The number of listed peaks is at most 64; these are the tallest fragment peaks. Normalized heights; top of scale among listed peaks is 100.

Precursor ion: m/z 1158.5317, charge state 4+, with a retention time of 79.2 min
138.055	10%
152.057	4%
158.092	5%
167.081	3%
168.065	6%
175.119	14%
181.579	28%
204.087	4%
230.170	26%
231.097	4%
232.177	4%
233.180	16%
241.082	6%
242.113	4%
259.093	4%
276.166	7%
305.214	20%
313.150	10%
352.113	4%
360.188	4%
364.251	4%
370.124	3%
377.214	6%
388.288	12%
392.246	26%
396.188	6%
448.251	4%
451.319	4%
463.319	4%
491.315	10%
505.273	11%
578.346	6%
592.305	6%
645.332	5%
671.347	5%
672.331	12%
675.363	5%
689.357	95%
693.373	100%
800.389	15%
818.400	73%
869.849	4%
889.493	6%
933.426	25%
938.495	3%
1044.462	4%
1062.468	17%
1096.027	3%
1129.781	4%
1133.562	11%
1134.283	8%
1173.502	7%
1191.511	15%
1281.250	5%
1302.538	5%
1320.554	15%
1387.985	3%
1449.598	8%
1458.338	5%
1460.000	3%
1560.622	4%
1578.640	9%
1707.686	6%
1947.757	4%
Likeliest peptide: (tmtpro)-SVSDPVEDK(tmtpro)K(tmtpro)EQES(ph)DEEEEEEEEDEPSGATTR (confidence 99%)
Modifications: a TMTpro tag on the N-terminus, a TMTpro tag on K9, a TMTpro tag on K10 and phosphorylation on S14; Precursor error: +1.4 ppm; Intensity explained: 77%; Cleavages seen: 21 of 31; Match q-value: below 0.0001; Protein match: Biorientation of chromosomes in cell division protein 1-like 1 (BOD1L1, Q8NFC6); Protein positions: 2973-3004; Taxon: Homo sapiens; Precursor neutral mass: 4630.098 Da
Interpreted peaks:
ion	m/z
y1	175.12
y2	276.17
y3	377.21
y4	448.25
y5	505.27
y6	592.31
y7	689.36
y8	818.40
y9	933.43
y10	1062.47
y11	1191.51
y12	1320.55
y13	1449.60
y14	1578.64
y15	1707.69
b1	392.25
b2	491.32
b3	578.35
b4	693.37
b6	889.49
b8	1133.56
y1-NH3	158.09
y3-NH3	360.19
y7-H2O	671.35
y7-NH3	672.33
y8-H2O	800.39
y10-H2O	1044.46
y11-H2O	1173.50
y12-H2O	1302.54
y14-H2O	1560.62
y17-H2O	1947.76
b4-H2O	675.36
a1	364.25
a2	463.32
EE-CO internal	231.10
EE-H2O internal	241.08
PSG internal	242.11
EE internal	259.09
PSGA internal	313.15
intact tag	305.21

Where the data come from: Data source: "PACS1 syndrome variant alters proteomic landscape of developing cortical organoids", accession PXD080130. Sampled organism(s): Homo sapiens. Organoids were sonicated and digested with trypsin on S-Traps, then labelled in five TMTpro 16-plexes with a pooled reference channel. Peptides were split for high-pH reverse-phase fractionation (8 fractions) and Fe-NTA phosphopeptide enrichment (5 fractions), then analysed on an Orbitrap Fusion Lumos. The sample: material: cortical organoids. Proteins were cut into peptides with trypsin. Setup: Orbitrap Fusion Lumos, HCD.